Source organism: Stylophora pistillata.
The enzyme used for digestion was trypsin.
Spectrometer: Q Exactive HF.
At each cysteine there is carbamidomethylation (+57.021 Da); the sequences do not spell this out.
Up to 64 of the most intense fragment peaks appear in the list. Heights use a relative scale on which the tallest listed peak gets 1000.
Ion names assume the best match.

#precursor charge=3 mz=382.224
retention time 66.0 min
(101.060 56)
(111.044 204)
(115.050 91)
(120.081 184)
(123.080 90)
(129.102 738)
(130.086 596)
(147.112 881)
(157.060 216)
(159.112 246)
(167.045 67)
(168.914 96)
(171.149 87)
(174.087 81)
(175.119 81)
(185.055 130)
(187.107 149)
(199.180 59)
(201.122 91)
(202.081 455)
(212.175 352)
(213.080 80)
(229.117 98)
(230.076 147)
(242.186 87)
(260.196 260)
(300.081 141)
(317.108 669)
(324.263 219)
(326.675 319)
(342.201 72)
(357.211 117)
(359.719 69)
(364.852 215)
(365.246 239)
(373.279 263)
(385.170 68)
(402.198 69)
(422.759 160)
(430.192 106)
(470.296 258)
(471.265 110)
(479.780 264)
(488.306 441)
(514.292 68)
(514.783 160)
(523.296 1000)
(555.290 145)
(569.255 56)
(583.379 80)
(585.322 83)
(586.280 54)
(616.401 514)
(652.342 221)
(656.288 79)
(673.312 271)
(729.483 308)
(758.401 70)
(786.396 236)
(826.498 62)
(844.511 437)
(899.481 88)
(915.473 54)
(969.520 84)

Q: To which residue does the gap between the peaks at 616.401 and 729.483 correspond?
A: Delta = 113.082; match: leucine or isoleucine (L/I) (residue mass 113.084).

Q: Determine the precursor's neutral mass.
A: 1143.650 Da [(m/z − 1.00728) × 3].

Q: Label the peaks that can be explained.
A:
523.296 → y9 2+
147.112 → y1
129.102 → y1-H2O
317.108 → int. SND
130.086 → y1-NH3
616.401 → y5
202.081 → int. SN
488.306 → y4
844.511 → y7
729.483 → y6
479.780 → y8 2+
373.279 → y3
260.196 → y2
470.296 → y4-H2O
159.112 → a2
365.246 → y6 2+
422.759 → y7 2+
514.783 → y9-NH3 2+
187.107 → b2
230.076 → int. ND
357.211 → int. DLK
471.265 → y8-NH3 2+
430.192 → int. SNDL
229.117 → int. DL
201.122 → int. DL-CO
242.186 → y2-H2O
174.087 → int. SN-CO
342.201 → int. DLL
514.292 → y9-H2O 2+
826.498 → y7-H2O

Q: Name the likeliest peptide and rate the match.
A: VSNDLKDLLK (99%)